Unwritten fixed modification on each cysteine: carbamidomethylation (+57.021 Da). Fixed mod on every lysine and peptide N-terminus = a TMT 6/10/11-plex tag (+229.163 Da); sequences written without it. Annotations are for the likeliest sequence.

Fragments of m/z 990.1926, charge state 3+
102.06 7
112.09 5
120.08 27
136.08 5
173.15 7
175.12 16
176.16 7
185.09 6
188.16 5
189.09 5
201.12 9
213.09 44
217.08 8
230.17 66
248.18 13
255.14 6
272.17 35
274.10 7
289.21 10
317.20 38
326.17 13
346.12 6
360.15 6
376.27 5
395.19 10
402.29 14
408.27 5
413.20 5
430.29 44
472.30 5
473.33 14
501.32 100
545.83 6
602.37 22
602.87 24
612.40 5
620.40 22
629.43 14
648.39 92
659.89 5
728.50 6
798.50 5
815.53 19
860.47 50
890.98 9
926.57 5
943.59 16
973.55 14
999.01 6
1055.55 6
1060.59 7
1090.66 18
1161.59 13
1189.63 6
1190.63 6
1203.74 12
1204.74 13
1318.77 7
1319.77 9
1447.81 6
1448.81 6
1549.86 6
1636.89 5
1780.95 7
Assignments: 175.12 -> y1 +R, 272.17 -> y2 +P, 629.43 -> y3 +K, 728.50 -> y4 +V, 815.53 -> y5 +S, 408.27 -> y5++, 943.59 -> y6 +Q, 472.30 -> y6++, 1090.66 -> y7 +F, 545.83 -> y7++, 1203.74 -> y8 +L, 602.37 -> y8++, 1318.77 -> y9 +D, 659.89 -> y9++, 1447.81 -> y10 +E, 317.20 -> b1 +S, 430.29 -> b2 +L, 501.32 -> b3 +A, 648.39 -> b4 +F, 860.47 -> b6 +PD, 973.55 -> b7 +L, 1060.59 -> b8 +S, 1189.63 -> b9 +E, 255.14 -> y2-NH3, 612.40 -> y3-NH3, 798.50 -> y5-NH3, 926.57 -> y6-NH3, 289.21 -> a1, 402.29 -> a2, 473.33 -> a3, 620.40 -> a4, 185.09 -> int. PD-CO, 189.09 -> int. ST, 201.12 -> int. LS, 213.09 -> int. PD, 217.08 -> int. SE, 274.10 -> int. SEG, 326.17 -> int. PDL, 346.12 -> int. TED, 360.15 -> int. FPD, 413.20 -> int. PDLS, 102.06 -> imm. E, 112.09 -> imm. R-NH3, 120.08 -> imm. F, 230.17 -> whole tag, 602.87 -> y8++ M+1, 1190.63 -> b9 M+1, 1204.74 -> y8 M+1, 1319.77 -> y9 M+1, 1448.81 -> y10 M+1
Likeliest peptide: SLAFPDLSEGSSTEDLFQSVKPR
Estimated probability: 0.99
Elemental formula: C126[13C]8H212N30[15N]2O43; Theoretical neutral mass: 2967.5595 Da; Explained intensity: 90%; Bond coverage: 18 of 22; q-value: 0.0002; Organism: Mus musculus; Stretches of unproven order: P5-D6, G10-T13

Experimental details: The specimen is from Mus musculus. Primary mouse lung fibroblasts were adapted for two weeks to different temperatures and medium osmolarities to study proteome and phosphoproteome adaptation to changes in water potential. Ten samples (five conditions in duplicate) were TMT-labelled, pooled and fractionated. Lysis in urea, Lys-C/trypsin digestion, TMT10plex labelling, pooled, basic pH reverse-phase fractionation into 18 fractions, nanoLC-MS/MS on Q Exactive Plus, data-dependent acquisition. Sample details: material: primary lung fibroblasts; tmt channels: control, hypoosmotic, hyperosmotic, low temperature, high temperature (duplicates) mixed in one run. The peptides come from proteins digested with trypsin. Fragmentation technique: HCD.